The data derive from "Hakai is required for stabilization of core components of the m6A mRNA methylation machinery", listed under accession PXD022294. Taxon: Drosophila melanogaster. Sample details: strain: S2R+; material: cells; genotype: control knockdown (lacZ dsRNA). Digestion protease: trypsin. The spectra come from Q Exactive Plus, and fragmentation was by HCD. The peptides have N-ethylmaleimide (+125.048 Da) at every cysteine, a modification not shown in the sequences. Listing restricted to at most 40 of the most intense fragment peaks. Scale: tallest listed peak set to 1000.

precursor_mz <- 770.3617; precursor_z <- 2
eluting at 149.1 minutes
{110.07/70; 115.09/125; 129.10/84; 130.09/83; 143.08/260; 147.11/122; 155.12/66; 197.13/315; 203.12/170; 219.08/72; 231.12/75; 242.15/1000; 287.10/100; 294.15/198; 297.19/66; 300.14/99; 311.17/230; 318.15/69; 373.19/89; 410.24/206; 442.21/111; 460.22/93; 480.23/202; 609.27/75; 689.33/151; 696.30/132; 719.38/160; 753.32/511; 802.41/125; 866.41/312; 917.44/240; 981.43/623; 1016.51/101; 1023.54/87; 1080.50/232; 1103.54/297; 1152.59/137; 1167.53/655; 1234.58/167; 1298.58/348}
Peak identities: 115.09 a(2)+ | 129.10 y(1)-H2O+ | 130.09 y(1)-NH3+ | 143.08 b(2)+ | 147.11 y(1)+ | 203.12 VM-CO internal | 219.08 MS internal | 231.12 VM internal | 242.15 b(3)+ | 294.15 y(2)+ | 300.14 VMS-H2O internal | 318.15 VMS internal | 373.19 b(4)+ | 442.21 b(5)-H2O+ | 460.22 b(5)+ | 480.23 y(3)+ | 609.27 y(4)+ | 689.33 y(6)-CH4SO+ | 696.30 y(5)+ | 753.32 y(6)+ | 802.41 y(7)-CH4SO+ | 866.41 y(7)+ | 917.44 y(8)-CH4SO+ | 981.43 y(8)+ | 1016.51 y(9)-CH4SO+ | 1080.50 y(9)+ | 1103.54 y(10)-CH4SO+ | 1167.53 y(10)+ | 1234.58 y(11)-CH4SO+ | 1298.58 y(11)+
Sequences that fit:
  AAVMSVDLGSEWM(+15.99)K	95%
Measured neutral mass: 1538.709 Da | Order not fixed by the main ion series: none